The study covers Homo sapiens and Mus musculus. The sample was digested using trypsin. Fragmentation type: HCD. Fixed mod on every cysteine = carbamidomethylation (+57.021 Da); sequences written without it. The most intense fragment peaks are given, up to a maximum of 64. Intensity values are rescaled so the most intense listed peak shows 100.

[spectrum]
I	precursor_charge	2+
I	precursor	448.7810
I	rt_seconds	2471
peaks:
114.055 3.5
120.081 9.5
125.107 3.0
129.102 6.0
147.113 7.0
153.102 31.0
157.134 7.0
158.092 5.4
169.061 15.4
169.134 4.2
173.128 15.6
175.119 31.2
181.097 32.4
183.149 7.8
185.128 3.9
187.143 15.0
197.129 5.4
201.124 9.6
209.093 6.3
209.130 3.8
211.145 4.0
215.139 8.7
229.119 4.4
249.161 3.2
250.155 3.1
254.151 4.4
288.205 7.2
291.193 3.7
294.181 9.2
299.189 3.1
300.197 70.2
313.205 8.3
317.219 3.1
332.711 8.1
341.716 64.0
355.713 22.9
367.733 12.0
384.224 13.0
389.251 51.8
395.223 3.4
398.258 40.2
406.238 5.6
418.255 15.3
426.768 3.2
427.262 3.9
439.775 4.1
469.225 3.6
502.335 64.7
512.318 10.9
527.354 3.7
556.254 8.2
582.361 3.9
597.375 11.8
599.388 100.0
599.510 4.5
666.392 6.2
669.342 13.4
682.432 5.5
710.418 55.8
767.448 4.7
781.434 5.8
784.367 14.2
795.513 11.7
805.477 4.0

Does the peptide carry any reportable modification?
Yes. The peptide carries the following: dehydration on T3.

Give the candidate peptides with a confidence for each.
TLT[-18.0106]PLTLR, 90%

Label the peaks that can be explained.
175.119 [y1 +R]; 288.205 [y2 +L]; 389.251 [y3 +T]; 502.335 [y4 +L]; 599.388 [y5 +P]; 300.197 [y5++]; 341.716 [y6++ +T[-18.0106]]; 795.513 [y7 +L]; 398.258 [y7++]; 215.139 [b2 +TL]; 158.092 [y1-NH3]; 582.361 [y5-NH3]; 291.193 [y5-H2O++]; 332.711 [y6-H2O++]; 197.129 [b2-H2O]; 187.143 [a2]; 439.775 [p-H2O++]; 153.102 [internal-T[-18.0106]P-CO]; 181.097 [internal-T[-18.0106]P]; 183.149 [internal-PL-CO]; 211.145 [internal-PL]; 294.181 [internal-LT[-18.0106]P]

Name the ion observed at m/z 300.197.
At m/z 300.197: y5++, corresponding to the last 5 residues (PLTLR), charge 2+.